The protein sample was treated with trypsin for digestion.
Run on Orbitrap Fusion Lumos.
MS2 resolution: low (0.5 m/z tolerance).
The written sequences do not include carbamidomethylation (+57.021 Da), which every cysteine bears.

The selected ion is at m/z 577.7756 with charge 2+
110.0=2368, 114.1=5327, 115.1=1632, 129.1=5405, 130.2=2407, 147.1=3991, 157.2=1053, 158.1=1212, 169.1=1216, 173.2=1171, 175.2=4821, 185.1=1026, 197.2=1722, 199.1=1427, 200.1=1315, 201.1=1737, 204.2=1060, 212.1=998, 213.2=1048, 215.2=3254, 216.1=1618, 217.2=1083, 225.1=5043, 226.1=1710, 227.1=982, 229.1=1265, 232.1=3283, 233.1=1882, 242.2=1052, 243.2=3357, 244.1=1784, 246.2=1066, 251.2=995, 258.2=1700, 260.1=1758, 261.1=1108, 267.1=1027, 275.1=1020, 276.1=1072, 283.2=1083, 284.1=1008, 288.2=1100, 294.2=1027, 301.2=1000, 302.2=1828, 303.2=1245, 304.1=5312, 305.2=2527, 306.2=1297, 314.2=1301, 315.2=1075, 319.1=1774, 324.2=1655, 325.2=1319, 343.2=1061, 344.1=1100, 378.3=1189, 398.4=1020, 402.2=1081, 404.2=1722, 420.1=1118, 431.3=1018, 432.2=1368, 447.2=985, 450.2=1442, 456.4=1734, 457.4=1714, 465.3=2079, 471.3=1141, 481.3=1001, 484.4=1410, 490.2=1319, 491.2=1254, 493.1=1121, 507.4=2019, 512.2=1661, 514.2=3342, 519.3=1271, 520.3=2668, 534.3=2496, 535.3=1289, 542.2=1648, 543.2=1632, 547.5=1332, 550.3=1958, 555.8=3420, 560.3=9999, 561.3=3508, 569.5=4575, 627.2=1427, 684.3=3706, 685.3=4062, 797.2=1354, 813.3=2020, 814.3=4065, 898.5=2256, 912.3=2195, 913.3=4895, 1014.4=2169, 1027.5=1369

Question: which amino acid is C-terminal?
Arginine, R.

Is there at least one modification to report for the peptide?
Yep: acetylation on the N-terminus.

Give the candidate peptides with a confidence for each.
(+42.01)-VTVEGHADER, 85%

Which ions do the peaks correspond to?
y1 = 175.2; y2 = 304.1; y4 = 490.2; y5 = 627.2; y6 = 684.3; y7 = 813.3; y8 = 912.3; y9++ = 507.4; b2 = 243.2; b4 = 471.3; y1-H2O = 157.2; y1-NH3 = 158.1; y3-NH3 = 402.2; b2-H2O = 225.1; b3-H2O = 324.2; a1 = 114.1; a2 = 215.2; a3 or y5++ = 314.2; immonium H = 110.0

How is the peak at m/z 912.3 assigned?
m/z 912.3, ion y8, the last 8 residues (VEGHADER), charge 1+.